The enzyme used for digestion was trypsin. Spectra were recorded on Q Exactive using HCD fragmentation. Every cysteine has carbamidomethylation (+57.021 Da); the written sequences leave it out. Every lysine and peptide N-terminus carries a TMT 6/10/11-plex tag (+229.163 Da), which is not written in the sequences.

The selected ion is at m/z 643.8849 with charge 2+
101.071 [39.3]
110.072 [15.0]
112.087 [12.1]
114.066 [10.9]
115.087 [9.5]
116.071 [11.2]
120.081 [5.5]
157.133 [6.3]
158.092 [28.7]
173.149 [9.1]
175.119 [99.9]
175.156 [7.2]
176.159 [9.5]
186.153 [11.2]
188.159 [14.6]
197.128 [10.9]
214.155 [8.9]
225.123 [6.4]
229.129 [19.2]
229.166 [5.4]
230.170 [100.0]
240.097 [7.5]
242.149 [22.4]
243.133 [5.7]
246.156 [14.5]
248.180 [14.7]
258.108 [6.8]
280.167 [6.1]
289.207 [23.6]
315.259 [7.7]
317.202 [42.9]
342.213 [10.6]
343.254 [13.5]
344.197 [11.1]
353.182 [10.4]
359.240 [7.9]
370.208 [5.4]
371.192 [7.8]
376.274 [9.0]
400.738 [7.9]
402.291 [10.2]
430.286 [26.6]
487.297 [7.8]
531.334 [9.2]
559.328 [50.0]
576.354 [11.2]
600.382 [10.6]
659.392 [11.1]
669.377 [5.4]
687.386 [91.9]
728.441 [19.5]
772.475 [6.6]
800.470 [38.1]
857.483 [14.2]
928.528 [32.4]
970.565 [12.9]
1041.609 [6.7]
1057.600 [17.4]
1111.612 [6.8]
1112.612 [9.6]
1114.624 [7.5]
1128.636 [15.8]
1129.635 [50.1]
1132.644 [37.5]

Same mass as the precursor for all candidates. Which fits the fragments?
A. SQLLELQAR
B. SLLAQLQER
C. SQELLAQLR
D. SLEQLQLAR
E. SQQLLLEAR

Candidate D.

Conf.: very high, 99%
Peak labels: 175.119 = y1, 246.156 = y2, 359.240 = y3, 487.297 = y4, 600.382 = y5, 728.441 = y6, 857.483 = y7, 970.565 = y8, 317.202 = b1, 430.286 = b2, 559.328 = b3, 687.386 = b4, 800.470 = b5, 928.528 = b6, 1041.609 = b7, 158.092 = y1-NH3, 229.129 = y2-NH3, 342.213 = y3-NH3, 669.377 = b4-H2O, 289.207 = a1, 402.291 = a2, 531.334 = a3, 659.392 = a4, 772.475 = a5, 214.155 = internal QL-CO, 225.123 = internal LE-H2O, 240.097 = internal EQ-H2O, 242.149 = internal QL, 243.133 = internal LE, 258.108 = internal EQ, 353.182 = internal LEQ-H2O, 370.208 = internal QLQ, 371.192 = internal LEQ, 101.071 = Q immonium, 112.087 = R-NH3 immonium, 230.170 = tag ion